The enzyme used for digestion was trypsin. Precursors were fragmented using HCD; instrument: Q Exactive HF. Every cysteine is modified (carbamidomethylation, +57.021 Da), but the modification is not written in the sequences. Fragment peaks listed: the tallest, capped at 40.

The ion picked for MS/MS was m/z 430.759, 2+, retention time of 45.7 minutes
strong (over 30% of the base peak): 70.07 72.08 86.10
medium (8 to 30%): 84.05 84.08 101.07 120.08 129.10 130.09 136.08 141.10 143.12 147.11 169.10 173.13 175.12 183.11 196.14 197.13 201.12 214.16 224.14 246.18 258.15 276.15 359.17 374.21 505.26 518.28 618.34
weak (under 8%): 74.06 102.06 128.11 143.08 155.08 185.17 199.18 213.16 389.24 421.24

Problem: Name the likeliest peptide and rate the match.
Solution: VTSAILEK 95%

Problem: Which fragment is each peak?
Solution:
m/z 147.11: y1+
m/z 276.15: y2+
m/z 389.24: y3+
m/z 201.12: b2+
m/z 129.10: y1-H2O+
m/z 130.09: y1-NH3+
m/z 258.15: y2-H2O+
m/z 183.11: b2-H2O+
m/z 173.13: a2+
m/z 72.08: V immonium
m/z 74.06: T immonium
m/z 84.05: E-H2O immonium
m/z 84.08: K-NH3 immonium
m/z 86.10: L/I immonium
m/z 102.06: E immonium

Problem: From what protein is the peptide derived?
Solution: Skp1-related protein (skr-4, Q9U1Y9, Caenorhabditis elegans), residues 47 to 54.

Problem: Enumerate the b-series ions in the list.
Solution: b2.